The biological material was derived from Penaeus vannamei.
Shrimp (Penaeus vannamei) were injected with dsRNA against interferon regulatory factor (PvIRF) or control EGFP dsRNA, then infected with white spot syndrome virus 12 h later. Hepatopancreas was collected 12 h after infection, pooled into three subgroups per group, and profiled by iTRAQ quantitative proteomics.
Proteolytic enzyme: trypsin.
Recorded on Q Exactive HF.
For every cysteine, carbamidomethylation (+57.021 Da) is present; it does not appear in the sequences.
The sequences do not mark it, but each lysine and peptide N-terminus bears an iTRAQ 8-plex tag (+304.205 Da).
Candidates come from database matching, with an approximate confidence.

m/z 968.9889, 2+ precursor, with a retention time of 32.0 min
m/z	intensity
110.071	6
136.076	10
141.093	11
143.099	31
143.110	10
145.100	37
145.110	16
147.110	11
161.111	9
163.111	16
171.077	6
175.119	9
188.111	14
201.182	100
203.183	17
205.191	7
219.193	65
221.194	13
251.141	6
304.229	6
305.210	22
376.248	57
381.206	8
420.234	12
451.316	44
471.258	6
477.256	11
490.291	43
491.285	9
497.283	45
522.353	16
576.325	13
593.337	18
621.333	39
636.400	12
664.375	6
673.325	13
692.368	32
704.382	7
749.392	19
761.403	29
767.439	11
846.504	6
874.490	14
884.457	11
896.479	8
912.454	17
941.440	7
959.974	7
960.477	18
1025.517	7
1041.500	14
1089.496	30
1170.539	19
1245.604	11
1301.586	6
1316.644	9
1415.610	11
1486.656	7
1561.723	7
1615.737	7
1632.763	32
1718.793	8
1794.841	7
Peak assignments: 451.316: y1; 522.353: y2; 636.400: y3; 767.439: y4; 896.479: y5; 1025.517: y6; 1245.604: y8; 1316.644: y9; 1561.723: y11; 376.248: b1; 490.291: b2; 621.333: b3; 692.368: b4; 749.392: b5; 912.454: b6; 1041.500: b7; 1170.539: b8; 1301.586: b9; 1415.610: b10; 1486.656: b11; 593.337: a3; 664.375: a4; 884.457: a6; 959.974: prec-H2O^2; 960.477: prec-NH3^2; 136.076: immonium Y; 305.210: cleaved tag
Potential peptides:
* ANMAGYEEMNAK (0.99)
Mass error: -0.6 ppm; Matched intensity: 42%; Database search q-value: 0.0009; Precursor neutral mass: 1935.963 Da; Stretches of unproven order: none